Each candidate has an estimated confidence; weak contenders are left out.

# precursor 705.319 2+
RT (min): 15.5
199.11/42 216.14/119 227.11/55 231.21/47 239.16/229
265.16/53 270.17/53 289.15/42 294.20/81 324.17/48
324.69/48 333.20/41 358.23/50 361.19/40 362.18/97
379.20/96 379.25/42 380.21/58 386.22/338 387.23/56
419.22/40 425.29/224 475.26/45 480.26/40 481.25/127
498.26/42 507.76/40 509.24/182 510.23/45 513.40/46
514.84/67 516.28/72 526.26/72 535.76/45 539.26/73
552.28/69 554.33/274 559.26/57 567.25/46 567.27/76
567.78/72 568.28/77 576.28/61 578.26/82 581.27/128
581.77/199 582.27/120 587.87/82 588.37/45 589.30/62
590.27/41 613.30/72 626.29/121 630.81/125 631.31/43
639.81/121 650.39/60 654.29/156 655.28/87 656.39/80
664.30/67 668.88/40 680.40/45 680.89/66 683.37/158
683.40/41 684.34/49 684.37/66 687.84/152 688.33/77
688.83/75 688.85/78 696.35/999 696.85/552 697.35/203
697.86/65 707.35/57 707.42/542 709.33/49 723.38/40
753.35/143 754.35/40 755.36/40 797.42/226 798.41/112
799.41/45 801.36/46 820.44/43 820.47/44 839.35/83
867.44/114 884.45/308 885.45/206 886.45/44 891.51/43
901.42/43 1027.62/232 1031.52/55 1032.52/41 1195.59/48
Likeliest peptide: QSYFSNEEGHVL (99%)
Calculated monoisotopic mass: 1408.6259 Da | Precursor neutral mass: 1408.623 Da | Termini: one end was not made by the enzyme | Order not shown by the fragments: Q1-S2, G9-H10
Annotated peaks:
231.21	y2
425.29	y4
554.33	y5
683.37	y6
797.42	y7
884.45	y8
1031.52	y9
516.28	y9++
216.14	b2
379.20	b3
526.26	b4
613.30	b5
639.81	b11++
867.44	y8-NH3
199.11	b2-NH3
361.19	b3-H2O
362.18	b3-NH3
509.24	b4-NH3
709.33	b6-H2O
839.35	b7-NH3
498.26	a4
696.35	p-H2O++
510.23	b4-NH3 isotope
798.41	y7 isotope
885.45	y8 isotope
1032.52	y9 isotope

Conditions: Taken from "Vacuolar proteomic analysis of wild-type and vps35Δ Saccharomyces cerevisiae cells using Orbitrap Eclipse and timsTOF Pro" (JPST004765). The specimen is from Saccharomyces cerevisiae. Conditions of this sample: strain: BY4741; material: isolated vacuoles; genotype: vps35 deletion; time: stationary phase. Proteins were subjected to digestion with trypsin. MS2 resolution: low (0.5 m/z tolerance).